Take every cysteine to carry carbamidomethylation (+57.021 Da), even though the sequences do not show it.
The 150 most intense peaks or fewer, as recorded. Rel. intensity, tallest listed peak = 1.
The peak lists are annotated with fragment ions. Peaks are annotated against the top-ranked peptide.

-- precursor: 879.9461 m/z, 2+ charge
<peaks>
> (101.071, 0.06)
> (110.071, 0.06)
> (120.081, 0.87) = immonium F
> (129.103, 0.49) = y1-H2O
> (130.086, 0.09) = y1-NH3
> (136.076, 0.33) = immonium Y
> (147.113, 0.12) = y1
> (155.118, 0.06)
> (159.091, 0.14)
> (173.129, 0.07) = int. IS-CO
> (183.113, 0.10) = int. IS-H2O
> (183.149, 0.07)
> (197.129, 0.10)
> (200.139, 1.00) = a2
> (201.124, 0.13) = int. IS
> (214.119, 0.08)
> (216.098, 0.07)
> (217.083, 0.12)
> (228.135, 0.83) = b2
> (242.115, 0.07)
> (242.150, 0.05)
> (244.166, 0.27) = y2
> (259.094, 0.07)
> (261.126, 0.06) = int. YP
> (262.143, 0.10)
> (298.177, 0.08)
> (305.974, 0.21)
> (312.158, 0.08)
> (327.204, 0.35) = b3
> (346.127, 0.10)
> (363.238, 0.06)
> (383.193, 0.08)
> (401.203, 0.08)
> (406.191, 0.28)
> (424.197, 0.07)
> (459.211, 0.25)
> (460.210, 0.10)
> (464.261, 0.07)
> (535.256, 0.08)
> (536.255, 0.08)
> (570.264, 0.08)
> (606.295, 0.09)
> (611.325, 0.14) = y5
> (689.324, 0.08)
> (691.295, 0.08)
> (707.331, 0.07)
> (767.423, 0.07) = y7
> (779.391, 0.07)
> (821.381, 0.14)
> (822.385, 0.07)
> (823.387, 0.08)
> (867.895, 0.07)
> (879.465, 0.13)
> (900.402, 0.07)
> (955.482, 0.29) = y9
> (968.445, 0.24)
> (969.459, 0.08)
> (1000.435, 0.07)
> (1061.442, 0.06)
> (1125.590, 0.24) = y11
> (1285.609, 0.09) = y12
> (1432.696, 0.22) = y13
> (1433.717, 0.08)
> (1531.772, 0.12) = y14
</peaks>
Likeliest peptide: NIVFCGISTGVFGYPK
Confidence: confident
PTMs: only the fixed ones
Elemental formula: C82H123N19O22S
Bond coverage: 9 of 15
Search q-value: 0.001
Protein match: Protein-ADP-ribose hydrolase (CD630_08650, Q18A61)
Residues: 226-241
Taxon: Clostridioides difficile
Residues the ladder does not order: N1-I2, G6-I7, S8-T9, G10-V11, F12-Y14

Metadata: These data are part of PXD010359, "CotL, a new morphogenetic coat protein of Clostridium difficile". Organism(s): Clostridioides difficile 630. Sample conditions: strain: 630; material: spores; extract: total spore proteins, urea 8 M. Proteolysis: trypsin. For these measurements the instrument was Q Exactive HF and fragmentation was done by HCD.